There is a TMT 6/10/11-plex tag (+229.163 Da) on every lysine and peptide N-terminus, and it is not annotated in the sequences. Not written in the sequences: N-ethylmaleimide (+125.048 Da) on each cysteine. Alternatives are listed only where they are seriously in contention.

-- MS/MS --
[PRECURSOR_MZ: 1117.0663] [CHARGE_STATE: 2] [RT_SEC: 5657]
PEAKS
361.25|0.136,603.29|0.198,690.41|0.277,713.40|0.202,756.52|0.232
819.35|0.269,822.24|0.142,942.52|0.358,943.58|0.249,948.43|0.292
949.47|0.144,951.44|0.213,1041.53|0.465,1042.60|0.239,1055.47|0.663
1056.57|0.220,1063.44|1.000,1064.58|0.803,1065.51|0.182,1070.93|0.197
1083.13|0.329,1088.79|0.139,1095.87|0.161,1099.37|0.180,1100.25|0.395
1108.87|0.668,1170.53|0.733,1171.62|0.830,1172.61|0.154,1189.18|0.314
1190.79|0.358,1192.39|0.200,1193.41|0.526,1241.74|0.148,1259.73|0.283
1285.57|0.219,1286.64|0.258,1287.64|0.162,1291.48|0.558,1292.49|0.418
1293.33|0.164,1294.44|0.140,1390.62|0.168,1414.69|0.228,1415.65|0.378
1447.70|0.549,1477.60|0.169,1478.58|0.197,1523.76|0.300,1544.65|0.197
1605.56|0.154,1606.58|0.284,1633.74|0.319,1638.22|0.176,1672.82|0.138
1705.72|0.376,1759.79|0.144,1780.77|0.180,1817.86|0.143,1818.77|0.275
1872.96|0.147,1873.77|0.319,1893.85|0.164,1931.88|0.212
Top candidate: MNSQEEDEVWQVIIGAR (99%)
Mods: only the fixed ones
Mass error: +5.9 ppm
Explained intensity: 43%
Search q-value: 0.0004
From protein: Diablo IAP-binding mitochondrial protein (Diablo, Q9JIQ3)
Species: Mus musculus
Observed mass: 2232.118 Da
Stretches of unproven order: N2-Q4, V12-I13, I14-R17
Annotated peaks: [(756.52, "y(7)"), (942.52, "y(8)"), (1041.53, "y(9)"), (1170.53, "y(10)"), (1285.57, "y(11)"), (1414.69, "y(12)"), (1872.96, "y(16)"), (361.25, "b(1)"), (690.41, "b(4)"), (819.35, "b(5)"), (948.43, "b(6)"), (1063.44, "b(7)"), (1192.39, "b(8)"), (1291.48, "b(9)"), (1477.60, "b(10)"), (1605.56, "b(11)"), (1817.86, "b(13)"), (1108.87, "p-17(2+)"), (943.58, "y(8) M+1"), (949.47, "b(6) M+1"), (1042.60, "y(9) M+1"), (1064.58, "b(7) M+1"), (1292.49, "b(9) M+1")]

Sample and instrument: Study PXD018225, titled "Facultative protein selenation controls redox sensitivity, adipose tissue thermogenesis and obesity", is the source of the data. organism=Mus musculus. Digestion enzyme: trypsin. MS/MS on LTQ Orbitrap Velos, fragmentation by CID. Fragment m/z values are accurate only to about 0.5.